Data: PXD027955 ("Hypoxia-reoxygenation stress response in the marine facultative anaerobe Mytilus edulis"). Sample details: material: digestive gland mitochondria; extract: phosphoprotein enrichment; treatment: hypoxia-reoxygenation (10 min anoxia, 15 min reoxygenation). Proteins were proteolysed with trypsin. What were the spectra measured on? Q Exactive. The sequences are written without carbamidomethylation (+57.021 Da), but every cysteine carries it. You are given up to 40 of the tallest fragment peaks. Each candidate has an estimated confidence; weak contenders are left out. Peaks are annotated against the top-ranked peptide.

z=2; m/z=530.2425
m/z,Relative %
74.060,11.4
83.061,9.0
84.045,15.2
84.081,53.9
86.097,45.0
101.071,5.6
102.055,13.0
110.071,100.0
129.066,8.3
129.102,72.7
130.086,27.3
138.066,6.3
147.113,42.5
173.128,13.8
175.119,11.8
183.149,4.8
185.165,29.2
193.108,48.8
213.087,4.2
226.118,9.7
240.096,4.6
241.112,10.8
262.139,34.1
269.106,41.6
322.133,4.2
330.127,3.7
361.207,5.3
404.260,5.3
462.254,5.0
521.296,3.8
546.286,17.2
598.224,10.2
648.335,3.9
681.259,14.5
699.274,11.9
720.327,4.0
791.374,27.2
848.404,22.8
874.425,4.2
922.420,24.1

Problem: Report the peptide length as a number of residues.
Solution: It contains 9 residues.

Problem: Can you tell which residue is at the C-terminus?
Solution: It is lysine (K).

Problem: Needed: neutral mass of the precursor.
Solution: With 1.00728 as the proton mass, (m/z − 1.00728) × 2 = 1058.470 Da.

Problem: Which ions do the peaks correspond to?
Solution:
  74.060 imm(T)
  84.045 imm(E-H2O)
  84.081 imm(K-NH3)
  102.055 imm(E)
  110.071 imm(H)
  129.102 y1-H2O
  130.086 y1-NH3
  147.113 y1
  241.112 a2
  262.139 y2
  269.106 b2
  322.133 b3-H2O
  330.127 AEE internal
  361.207 y3
  462.254 y4
  598.224 b5
  681.259 b6-H2O
  699.274 b6
  791.374 y7
  922.420 y8

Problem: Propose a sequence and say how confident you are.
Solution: HMAEETVDK
Confidence: 99%
Alternative assignments: none found

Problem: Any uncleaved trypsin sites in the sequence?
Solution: No.